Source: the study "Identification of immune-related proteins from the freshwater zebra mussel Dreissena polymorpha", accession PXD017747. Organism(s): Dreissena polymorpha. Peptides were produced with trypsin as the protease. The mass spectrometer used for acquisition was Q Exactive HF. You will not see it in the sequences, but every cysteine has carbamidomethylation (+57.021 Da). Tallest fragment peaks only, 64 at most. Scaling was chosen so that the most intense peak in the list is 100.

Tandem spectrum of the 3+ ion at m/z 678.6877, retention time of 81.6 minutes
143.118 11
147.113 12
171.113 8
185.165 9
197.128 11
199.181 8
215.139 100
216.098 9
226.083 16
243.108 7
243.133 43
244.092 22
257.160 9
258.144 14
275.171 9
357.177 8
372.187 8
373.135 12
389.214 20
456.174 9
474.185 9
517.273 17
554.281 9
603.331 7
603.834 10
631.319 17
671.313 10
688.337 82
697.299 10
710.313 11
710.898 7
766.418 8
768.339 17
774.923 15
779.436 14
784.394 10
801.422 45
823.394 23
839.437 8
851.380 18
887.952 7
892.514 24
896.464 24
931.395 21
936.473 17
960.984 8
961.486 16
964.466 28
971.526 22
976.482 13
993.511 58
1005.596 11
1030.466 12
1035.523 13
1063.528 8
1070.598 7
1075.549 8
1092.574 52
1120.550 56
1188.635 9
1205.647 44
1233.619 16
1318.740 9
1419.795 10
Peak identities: none made
ID: unidentified
Observed mass: 2033.041 Da